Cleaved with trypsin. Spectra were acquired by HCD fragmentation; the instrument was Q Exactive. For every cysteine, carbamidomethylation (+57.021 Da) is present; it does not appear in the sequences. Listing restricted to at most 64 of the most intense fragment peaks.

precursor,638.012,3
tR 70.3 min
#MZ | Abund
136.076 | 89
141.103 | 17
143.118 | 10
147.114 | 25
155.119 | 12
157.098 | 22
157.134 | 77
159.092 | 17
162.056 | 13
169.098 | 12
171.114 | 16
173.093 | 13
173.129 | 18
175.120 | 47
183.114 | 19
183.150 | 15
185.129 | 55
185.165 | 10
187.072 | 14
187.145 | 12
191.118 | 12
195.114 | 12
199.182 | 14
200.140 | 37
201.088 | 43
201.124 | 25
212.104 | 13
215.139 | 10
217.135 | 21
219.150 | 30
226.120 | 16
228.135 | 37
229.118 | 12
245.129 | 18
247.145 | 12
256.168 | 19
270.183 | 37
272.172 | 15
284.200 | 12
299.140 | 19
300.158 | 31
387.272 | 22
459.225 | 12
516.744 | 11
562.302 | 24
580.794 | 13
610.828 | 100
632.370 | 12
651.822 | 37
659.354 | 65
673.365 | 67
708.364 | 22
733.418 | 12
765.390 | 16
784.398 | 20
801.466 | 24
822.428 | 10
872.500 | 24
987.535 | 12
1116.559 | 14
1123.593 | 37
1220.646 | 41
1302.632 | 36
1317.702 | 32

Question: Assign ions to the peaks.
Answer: 175.120 [y1 +R] | 387.272 [y3 +LV] | 673.365 [y6 +GND] | 801.466 [y7 +K] | 872.500 [y8 +A] | 987.535 [y9 +D] | 1116.559 [y10 +E] | 1302.632 [y12 +GE] | 651.822 [y12^2] | 708.364 [y13^2 +I] | 765.390 [y14^2 +N] | 157.098 [b2 +VG] | 270.183 [b3 +L] | 284.200 [internal GLL] | 300.158 [internal IGE]

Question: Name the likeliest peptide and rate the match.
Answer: VGLLNIGEEDAKGNDLVR, probability 0.99
Likely co-fragmented peptide: ALAEVLPPPNKFPYTTR, charge 3, m/z 638.69; its peaks: 185.129 [b2] | 256.168 [b3] | 784.398 [y6] | 1123.593 [y9] | 1220.646 [y10] | 1317.702 [y11]